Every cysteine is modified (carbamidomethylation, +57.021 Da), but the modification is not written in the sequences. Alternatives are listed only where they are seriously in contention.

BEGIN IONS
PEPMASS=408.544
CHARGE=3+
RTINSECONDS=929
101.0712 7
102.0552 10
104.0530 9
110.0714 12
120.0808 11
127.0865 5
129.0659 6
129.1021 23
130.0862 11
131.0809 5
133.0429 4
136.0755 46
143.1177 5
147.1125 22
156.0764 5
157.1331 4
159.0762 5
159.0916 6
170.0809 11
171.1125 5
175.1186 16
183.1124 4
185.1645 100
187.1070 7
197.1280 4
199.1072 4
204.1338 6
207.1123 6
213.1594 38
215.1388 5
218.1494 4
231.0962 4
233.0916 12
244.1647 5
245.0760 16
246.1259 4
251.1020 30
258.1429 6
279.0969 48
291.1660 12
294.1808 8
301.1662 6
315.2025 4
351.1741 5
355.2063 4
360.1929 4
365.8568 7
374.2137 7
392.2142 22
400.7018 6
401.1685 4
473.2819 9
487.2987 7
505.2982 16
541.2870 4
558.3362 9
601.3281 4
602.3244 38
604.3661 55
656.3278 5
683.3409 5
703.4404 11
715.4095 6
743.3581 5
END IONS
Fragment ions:
147.1125	y_1
218.1494	y_2
355.2063	y_3
541.2870	y_4
365.8568	y_9^3
129.0659	b_2
683.3409	b_7
129.1021	y_1-H2O
130.0862	y_1-NH3
101.0712	a_2
102.0552	Imm-E
110.0714	Imm-H
159.0916	Imm-W
Peptide: AGPTEVQWHAK - medium, 65%
Observed mass: 1222.610 Da

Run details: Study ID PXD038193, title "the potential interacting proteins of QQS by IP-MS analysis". Derived from Arabidopsis thaliana. The sample: material: anthers; time: flower stage 12-15; genotype: QQS overexpression (35S:QQS-GFP); extract: anti-GFP immunoprecipitation. Enzyme: trypsin. Instrument: LTQ, HCD.